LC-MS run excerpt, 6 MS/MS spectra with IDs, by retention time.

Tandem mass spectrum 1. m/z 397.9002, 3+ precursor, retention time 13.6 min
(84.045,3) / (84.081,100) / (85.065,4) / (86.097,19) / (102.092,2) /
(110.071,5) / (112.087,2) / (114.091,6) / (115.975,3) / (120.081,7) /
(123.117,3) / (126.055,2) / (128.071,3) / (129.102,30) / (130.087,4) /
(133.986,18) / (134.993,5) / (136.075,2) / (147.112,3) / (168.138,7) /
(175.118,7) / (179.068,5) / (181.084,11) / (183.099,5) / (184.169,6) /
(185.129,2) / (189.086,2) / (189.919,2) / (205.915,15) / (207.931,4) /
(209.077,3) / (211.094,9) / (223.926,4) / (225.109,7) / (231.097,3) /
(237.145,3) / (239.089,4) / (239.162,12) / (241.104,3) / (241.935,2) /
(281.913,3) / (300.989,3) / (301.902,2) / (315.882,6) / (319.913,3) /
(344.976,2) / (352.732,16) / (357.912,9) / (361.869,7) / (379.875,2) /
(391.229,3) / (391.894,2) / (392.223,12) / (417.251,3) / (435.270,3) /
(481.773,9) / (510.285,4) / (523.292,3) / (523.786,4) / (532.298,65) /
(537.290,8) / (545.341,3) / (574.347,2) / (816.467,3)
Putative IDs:
1. KTEELRFLR | almost certain
Mods: none | Formula: C53H90N16O15 | Calculated mass: 1190.6772 Da
Labelled peaks:
- 84.045: Imm-E-H2O
- 84.081: Imm-K-NH3
- 86.097: Imm-L/I
- 112.087: Imm-R-NH3
- 120.081: Imm-F
- 175.118: y1
- 352.732: y5++
- 391.894: parent-H2O+++
- 392.223: parent-NH3+++
- 417.251: y6++
- 435.270: y3
- 481.773: y7++
- 523.292: y8-H2O++
- 523.786: y8-NH3++
- 532.298: y8++
- 574.347: y4-NH3
- 816.467: y6-NH3

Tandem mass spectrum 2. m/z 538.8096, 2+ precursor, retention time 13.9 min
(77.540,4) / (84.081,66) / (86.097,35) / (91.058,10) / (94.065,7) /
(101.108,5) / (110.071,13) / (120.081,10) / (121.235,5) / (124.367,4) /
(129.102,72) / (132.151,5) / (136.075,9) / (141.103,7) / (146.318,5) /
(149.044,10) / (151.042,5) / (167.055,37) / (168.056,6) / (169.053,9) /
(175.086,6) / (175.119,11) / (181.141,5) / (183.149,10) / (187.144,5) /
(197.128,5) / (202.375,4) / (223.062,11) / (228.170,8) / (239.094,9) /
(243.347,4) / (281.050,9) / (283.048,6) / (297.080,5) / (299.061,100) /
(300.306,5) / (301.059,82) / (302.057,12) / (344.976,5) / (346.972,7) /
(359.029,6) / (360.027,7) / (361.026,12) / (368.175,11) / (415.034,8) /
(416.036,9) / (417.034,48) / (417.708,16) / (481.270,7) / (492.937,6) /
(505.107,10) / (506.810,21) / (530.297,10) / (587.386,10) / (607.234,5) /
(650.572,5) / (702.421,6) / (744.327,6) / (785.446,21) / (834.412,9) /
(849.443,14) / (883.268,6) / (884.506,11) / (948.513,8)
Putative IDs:
1. KVM[Oxidation]DLSIVR | highly likely
Mods: oxidation on M3 | Formula: C46H85N13O14S | Calculated mass: 1075.6060 Da
Labelled peaks:
- 84.081: Imm-K-NH3
- 86.097: Imm-L/I
- 101.108: a1
- 175.119: y1
- 228.170: b2
- 506.810: parent-CH4SO++
- 530.297: parent-NH3++
- 587.386: y5
- 702.421: y6
- 785.446: y7-CH4SO
- 849.443: y7
- 948.513: y8

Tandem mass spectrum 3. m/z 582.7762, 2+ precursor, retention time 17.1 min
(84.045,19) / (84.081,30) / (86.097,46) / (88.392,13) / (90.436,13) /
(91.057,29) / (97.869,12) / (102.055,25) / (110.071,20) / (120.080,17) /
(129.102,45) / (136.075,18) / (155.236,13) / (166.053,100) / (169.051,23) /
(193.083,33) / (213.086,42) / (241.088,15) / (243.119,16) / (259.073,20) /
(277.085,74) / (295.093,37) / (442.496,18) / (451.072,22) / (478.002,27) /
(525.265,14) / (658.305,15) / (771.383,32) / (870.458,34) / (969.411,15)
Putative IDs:
1. KEVDDALVEM[Oxidation] | highly likely
Mods: oxidation on M10 | Formula: C48H81N11O20S | Calculated mass: 1163.5380 Da
Labelled peaks:
- 84.045: Imm-E-H2O
- 84.081: Imm-K-NH3
- 86.097: Imm-L/I
- 102.055: Imm-E
- 166.053: y1
- 277.085: y2-H2O
- 295.093: y2
- 658.305: b6
- 771.383: b7
- 870.458: b8

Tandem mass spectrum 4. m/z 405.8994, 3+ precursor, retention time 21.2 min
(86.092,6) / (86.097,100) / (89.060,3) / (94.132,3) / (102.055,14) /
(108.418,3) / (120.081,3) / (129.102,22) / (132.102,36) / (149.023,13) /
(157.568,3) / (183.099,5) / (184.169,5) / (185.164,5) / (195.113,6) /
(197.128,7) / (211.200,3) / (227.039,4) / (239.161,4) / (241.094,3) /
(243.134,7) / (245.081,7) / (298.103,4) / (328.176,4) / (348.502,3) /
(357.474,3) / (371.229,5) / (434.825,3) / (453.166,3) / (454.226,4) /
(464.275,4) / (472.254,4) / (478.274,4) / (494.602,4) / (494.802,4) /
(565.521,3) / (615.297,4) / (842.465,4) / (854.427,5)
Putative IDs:
1. KELEDKVIEL | almost certain
Mods: none | Formula: C54H94N12O19 | Calculated mass: 1214.6758 Da
Labelled peaks:
- 86.097: Imm-L/I
- 102.055: Imm-E
- 132.102: y1
- 243.134: y2-H2O
- 371.229: b3
- 478.274: b8++
- 615.297: b5
- 842.465: b7

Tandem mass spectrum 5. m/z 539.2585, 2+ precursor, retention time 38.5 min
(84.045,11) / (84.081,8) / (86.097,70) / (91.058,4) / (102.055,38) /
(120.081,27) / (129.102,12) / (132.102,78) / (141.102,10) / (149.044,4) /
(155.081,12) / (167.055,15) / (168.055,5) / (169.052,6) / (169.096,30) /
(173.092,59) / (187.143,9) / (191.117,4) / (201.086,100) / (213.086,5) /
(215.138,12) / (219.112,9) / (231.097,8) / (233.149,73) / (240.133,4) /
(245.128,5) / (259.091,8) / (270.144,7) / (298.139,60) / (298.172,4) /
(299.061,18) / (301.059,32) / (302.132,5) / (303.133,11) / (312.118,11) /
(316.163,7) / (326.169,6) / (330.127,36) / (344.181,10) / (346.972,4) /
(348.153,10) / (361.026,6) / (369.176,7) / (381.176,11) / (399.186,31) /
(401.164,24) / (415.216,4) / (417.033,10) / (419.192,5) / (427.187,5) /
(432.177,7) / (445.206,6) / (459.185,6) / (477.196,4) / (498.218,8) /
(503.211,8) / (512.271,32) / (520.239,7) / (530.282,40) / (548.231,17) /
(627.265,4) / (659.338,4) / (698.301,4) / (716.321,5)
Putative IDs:
1. AEEAFPAETL | almost certain
Mods: none | Formula: C48H72N10O18 | Calculated mass: 1076.5026 Da
Labelled peaks:
- 84.045: Imm-E-H2O
- 86.097: Imm-L/I
- 102.055: Imm-E
- 120.081: Imm-F
- 132.102: y1
- 141.102: int(PA-CO)
- 169.096: int(PA)
- 173.092: a2
- 191.117: int(AF-CO)
- 201.086: b2
- 213.086: int(ET-H2O)
- 215.138: y2-H2O
- 219.112: int(AF)
- 231.097: int(ET)
- 233.149: y2
- 245.128: int(FP)
- 259.091: int(EE)
- 298.139: int(PAE)
- 302.132: a3
- 312.118: b3-H2O
- 316.163: int(AFP)
- 330.127: b3
- 344.181: y3-H2O
- 348.153: int(EAF)
- 399.186: int(PAET)
- 401.164: b4
- 415.216: y4-H2O
- 445.206: int(EAFP)
- 477.196: int(EEAF)
- 512.271: y5-H2O
- 520.239: a5
- 530.282: y5
- 548.231: b5
- 659.338: y6-H2O
- 698.301: b7-H2O
- 716.321: b7

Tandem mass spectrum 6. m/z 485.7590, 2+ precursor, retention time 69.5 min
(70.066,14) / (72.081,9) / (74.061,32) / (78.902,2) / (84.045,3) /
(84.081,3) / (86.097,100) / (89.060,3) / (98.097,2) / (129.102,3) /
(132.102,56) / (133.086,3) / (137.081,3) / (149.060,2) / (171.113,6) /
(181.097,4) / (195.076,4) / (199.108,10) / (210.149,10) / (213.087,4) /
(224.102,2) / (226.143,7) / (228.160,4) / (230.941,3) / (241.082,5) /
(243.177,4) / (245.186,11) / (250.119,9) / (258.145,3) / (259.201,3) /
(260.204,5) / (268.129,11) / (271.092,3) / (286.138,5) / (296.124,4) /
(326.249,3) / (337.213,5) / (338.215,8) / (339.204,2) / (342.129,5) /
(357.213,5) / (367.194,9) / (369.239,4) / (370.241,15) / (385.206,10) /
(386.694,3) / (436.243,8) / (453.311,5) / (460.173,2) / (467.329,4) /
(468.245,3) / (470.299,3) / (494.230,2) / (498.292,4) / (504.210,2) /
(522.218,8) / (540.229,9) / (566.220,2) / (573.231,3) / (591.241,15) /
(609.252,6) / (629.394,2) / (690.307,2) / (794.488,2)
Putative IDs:
1. [Gln->pyro-Glu]-QETPTSVLL | highly likely
Mods: cyclisation to pyroglutamate on the N-terminus | Formula: C43H71N9O16 | Calculated mass: 969.5019 Da
Labelled peaks:
- 70.066: Imm-P
- 72.081: Imm-V
- 74.061: Imm-T
- 84.045: a1
- 86.097: Imm-L/I
- 132.102: y1
- 171.113: int(TP-CO)
- 181.097: int(TP-H2O)
- 199.108: int(TP)
- 213.087: a2
- 241.082: b2
- 245.186: y2
- 268.129: int(PTS-H2O)
- 286.138: int(PTS)
- 342.129: b3
- 385.206: int(PTSV)
- 498.292: int(PTSVL)
- 522.218: b5-H2O
- 540.229: b5
- 609.252: b6-H2O
- 629.394: y6

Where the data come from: Sample from Homo sapiens. Immunopeptidomes of renal cell carcinoma tumours from 13 patients were profiled to find tumour-specific HLA class I ligands and neoantigens. Patient exome sequencing gave personalised protein databases. Peptides were identified by database search and de novo sequencing, and each tumour's peptides were fractionated and run as a fraction series. Recorded for this sample: material: kidney tumour tissue; clinical group: renal cell carcinoma; extract: HLA class I immunopeptides (W6/32 immunoprecipitation); fraction: 3. Which protease was used? None; the peptides were measured undigested. What were the spectra measured on? Q Exactive HF.